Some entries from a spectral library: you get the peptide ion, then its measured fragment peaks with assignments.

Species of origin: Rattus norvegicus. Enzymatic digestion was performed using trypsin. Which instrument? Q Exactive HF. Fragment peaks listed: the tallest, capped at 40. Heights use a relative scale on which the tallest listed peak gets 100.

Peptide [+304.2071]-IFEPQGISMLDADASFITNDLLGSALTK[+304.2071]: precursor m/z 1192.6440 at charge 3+
[138.055,33]; [168.066,12];
[186.076,10]; [204.087,27];
[274.092,9]; [331.125,10] (TND internal);
[348.257,9]; [366.140,12];
[418.299,22] (b1); [444.209,9] (ITND internal);
[451.320,49] (y1); [552.368,57] (y2);
[565.368,14] (b2); [633.254,8];
[665.452,45] (y3); [694.410,95] (b3);
[736.489,31] (y4); [823.521,27] (y5);
[862.536,8] (y6-18); [880.543,97] (y6);
[919.521,35] (b5); [976.543,52] (b6);
[993.627,30] (y7); [1061.634,9] (a7);
[1089.627,100] (b7); [1106.713,11] (y8);
[1158.648,40] (b8-18); [1176.659,39] (b8);
[1221.740,10] (y9); [1289.688,24] (b9-18);
[1307.700,19] (b9); [1320.758,8];
[1335.783,9] (y10); [1420.784,33] (b10);
[1436.828,25] (y11); [1535.810,15] (b11);
[1606.850,14] (b12); [1721.877,12] (b13);
[2385.194,8]; [2385.398,32]
ID confidence: very strong

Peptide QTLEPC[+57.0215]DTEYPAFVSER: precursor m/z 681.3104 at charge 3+
[110.071,69]; [120.081,31] (immonium F);
[136.076,65] (immonium Y); [141.102,9] (PA-28 internal);
[169.097,11] (PA internal); [175.119,18] (y1);
[187.108,6] (VS internal); [217.133,9];
[230.170,16]; [233.180,6];
[246.127,6]; [258.090,6] (PC[+57.0215] internal);
[305.214,16]; [316.166,8] (PAF internal);
[323.225,48]; [373.117,11] (PC[+57.0215]D internal);
[388.289,8]; [391.194,6] (y3);
[440.283,5]; [451.320,54];
[454.231,8] (b4-18); [456.155,9];
[472.240,8] (b4); [490.262,9] (y4);
[519.310,24]; [548.374,38];
[564.404,16]; [585.197,6];
[603.207,9] (PC[+57.0215]DTE internal); [635.332,12];
[637.331,24] (y5); [654.379,8];
[663.472,7]; [708.367,29] (y6);
[805.420,100] (y7); [968.484,6] (y8);
[969.483,14]; [1097.522,9] (y9);
[1662.840,6]; [2598.320,9]
ID confidence: very strong

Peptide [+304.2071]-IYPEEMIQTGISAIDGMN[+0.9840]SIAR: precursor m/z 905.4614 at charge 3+
[175.119,8] (y1); [212.103,5] (QT-18 internal);
[217.137,2]; [227.102,4] (PE internal);
[230.113,4] (QT internal); [242.150,4] (IQ internal);
[246.156,3] (y2); [269.124,3];
[356.145,12] (PEE internal); [390.303,3] (a1);
[418.298,17] (b1); [446.272,46] (y4);
[543.288,2] (y5-18); [561.299,17] (y5);
[581.362,48] (b2); [678.414,3] (b3);
[692.340,4] (y6); [749.361,43] (y7);
[807.457,26] (b4); [864.387,25] (y8);
[908.505,4] (a5); [936.499,100] (b5);
[977.472,22] (y9); [1039.545,6] (a6);
[1048.511,22] (y10); [1067.540,81] (b6);
[1117.528,4] (y11-18); [1135.541,43] (y11);
[1152.631,3] (a7); [1180.624,40] (b7);
[1248.625,9] (y12); [1305.647,21] (y13);
[1308.683,7] (b8); [1391.718,6] (b9-18);
[1406.694,15] (y14); [1409.730,5] (b9);
[1448.739,6] (b10-18); [1466.753,3] (b10);
[1517.730,5] (y15-17); [1534.753,6] (y15)
ID confidence: very strong